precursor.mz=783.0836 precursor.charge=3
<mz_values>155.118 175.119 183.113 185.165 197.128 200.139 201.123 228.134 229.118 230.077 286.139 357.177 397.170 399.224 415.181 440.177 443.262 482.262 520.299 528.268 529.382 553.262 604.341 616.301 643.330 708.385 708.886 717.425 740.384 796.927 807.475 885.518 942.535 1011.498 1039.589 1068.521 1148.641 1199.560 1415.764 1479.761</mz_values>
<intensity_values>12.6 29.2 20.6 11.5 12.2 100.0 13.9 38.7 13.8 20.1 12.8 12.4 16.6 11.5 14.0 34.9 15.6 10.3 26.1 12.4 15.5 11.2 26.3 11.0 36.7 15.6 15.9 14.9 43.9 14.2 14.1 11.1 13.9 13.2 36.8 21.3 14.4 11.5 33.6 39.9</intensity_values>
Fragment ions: 175.119: y1+; 529.382: y4+; 807.475: y6+; 1148.641: y10+; 1479.761: y13+; 740.384: y13++; 796.927: y14++; 228.134: b2+; 357.177: b3+; 1415.764: y13-CH4SO+; 708.385: y13-CH4SO++; 397.170: b4-NH3+; 200.139: a2+; 286.139: GLD internal; 399.224: GLDI internal; 415.181: EGLD internal; 708.886: y13-CH4SO++ isotope
Possible sequences:
- NIEGLDILPSM[Oxidation]GANVYDILKR: 90%
Molecular formula: C103H171N27O33S; Calculated mass: 2346.2253 Da; Mass error: +1.5 ppm; Explained intensity: 52%; Taxon: Ruegeria pomeroyi

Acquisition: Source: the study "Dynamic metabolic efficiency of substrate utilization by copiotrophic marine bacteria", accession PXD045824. Species in the dataset: Alteromonas macleodii and Ruegeria pomeroyi DSS-3. Experimental condition: strain: DSS-3; material: cells; medium: glucose + acetate. Proteolytic enzyme: trypsin. MS used: Orbitrap Fusion.